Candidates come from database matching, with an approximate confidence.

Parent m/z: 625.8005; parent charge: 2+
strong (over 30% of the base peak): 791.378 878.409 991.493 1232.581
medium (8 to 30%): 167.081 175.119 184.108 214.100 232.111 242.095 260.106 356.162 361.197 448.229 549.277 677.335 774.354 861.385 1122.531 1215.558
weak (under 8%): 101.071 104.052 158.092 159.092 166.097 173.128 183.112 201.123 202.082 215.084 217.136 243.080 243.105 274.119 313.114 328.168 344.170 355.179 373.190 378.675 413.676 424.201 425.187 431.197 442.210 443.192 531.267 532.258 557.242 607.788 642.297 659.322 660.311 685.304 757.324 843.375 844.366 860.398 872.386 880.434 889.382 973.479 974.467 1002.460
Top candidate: QMLSNQTSWR [firm, 99%]
Modified residues: none
Calculated monoisotopic mass: 1249.5874 Da
Error: -0.7 ppm
Matched intensity: 70%
Stretches of unproven order: none
Matched peaks: 878.409 -> y7 | 991.493 -> y8 | 791.378 -> y6 | 549.277 -> y4 | 677.335 -> y5 | 242.095 -> b2-H2O | 448.229 -> y3 | 232.111 -> a2 | 861.385 -> y7-NH3 | 260.106 -> b2 | 175.119 -> y1 | 1122.531 -> y9 | 356.162 -> b3-NH3 | 361.197 -> y2 | 774.354 -> y6-NH3 | 974.467 -> y8-NH3 | 660.311 -> y5-NH3 | 373.190 -> b3 | 355.179 -> b3-H2O | 860.398 -> y7-H2O | 101.071 -> a1 | 243.080 -> b2-NH3 | 344.170 -> y2-NH3 | 173.128 -> internal LS-CO | 443.192 -> b4-NH3 | 973.479 -> y8-H2O | 659.322 -> y5-H2O | 201.123 -> internal LS | 159.092 -> imm W | 872.386 -> b8-H2O | 202.082 -> internal SN | 557.242 -> b5-NH3 | 158.092 -> y1-NH3 | 442.210 -> b4-H2O | 104.052 -> imm M | 531.267 -> y4-H2O | 183.112 -> internal LS-H2O | 274.119 -> internal SW

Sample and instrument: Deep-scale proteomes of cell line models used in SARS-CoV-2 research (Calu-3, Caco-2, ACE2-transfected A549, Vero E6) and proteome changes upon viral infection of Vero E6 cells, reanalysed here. Protease used: trypsin. The peptides were measured on Orbitrap Fusion Lumos.